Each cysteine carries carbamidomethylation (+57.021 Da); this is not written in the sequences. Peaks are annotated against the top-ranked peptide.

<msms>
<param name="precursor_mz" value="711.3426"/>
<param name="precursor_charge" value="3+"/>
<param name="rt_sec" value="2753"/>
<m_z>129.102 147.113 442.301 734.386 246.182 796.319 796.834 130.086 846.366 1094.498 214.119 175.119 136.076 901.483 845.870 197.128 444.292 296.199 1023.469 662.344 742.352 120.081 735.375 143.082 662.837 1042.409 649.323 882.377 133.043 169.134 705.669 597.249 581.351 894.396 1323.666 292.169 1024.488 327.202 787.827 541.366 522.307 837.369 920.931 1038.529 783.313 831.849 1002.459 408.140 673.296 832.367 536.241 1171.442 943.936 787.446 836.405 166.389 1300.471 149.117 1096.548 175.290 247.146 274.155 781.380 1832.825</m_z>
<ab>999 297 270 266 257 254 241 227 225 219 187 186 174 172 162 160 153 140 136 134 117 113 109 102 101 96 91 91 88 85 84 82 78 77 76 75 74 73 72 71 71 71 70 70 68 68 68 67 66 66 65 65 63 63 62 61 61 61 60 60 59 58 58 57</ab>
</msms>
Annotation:
mz,ion
147.113,y1 +K
246.182,y2 +V
442.301,y4 +PV
541.366,y5 +V
787.446,y7 +MD
901.483,y8 +N
1038.529,y9 +H
1323.666,y12 +PST
662.344,y12 2+
742.352,y13 2+ +C
920.931,y16 2+ +EDI
1002.459,y17 2+ +Y
292.169,b2 +KY
536.241,b4 +ED
649.323,b5 +I
1094.498,b9
673.296,b11 2+ +HN
796.319,b13 2+ +MD
845.870,b14 2+ +V
894.396,b15 2+ +P
943.936,b16 2+ +V
129.102,y1-H2O
130.086,y1-NH3
274.155,b2-H2O
787.827,b13-NH3 2+
705.669,precursor-NH3 3+
169.134,internal VP-CO
197.128,internal VP
296.199,internal VPV
408.140,internal YED
133.043,immonium C(cam)
136.076,immonium Y
846.366,b14 2+ isotope
Sequence: KYEDICPSTHNMDVPVVK (99%)
Elemental formula: C92H146N24O30S2 | Mass error: -0.9 ppm | Share of listed intensity explained: 63% | Measured neutral mass: 2131.006 Da | Order taken from the database: E3-D4, P7-T9, M12-D13

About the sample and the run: The protease here was trypsin. Acquisition was done on Q Exactive HF.